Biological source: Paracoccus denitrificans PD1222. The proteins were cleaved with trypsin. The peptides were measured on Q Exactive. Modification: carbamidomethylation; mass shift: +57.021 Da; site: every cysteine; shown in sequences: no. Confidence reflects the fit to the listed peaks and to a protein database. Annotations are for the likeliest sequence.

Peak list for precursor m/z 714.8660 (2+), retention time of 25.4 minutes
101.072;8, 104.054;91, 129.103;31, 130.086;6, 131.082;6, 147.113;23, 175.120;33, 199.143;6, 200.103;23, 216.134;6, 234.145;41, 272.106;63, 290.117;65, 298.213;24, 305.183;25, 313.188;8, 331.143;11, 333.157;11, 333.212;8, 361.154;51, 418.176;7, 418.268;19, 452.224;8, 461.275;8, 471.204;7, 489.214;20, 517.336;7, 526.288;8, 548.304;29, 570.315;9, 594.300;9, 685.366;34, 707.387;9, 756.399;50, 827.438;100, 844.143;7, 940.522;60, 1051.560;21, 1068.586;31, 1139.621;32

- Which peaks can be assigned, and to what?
  101.072 [immonium Q], 104.054 [immonium M], 129.103 [y1-H2O], 130.086 [y1-NH3], 131.082 [a2], 147.113 [y1], 200.103 [int AQ], 216.134 [y2-H2O], 234.145 [y2], 272.106 [b3-H2O], 290.117 [b3], 313.188 [int AQI], 331.143 [int MAQ], 333.157 [a4], 333.212 [y3], 361.154 [b4], 418.176 [int SMAQ], 452.224 [int HSQV], 461.275 [y4], 471.204 [b5-H2O], 489.214 [b5], 526.288 [y10-NH3²⁺], 548.304 [y5], 570.315 [y11²⁺], 685.366 [y6], 756.399 [y7], 827.438 [y8], 940.522 [y9], 1051.560 [y10-NH3], 1068.586 [y10], 1139.621 [y11]

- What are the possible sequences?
  ASMAQIAAHSQVSK
Match confidence: firm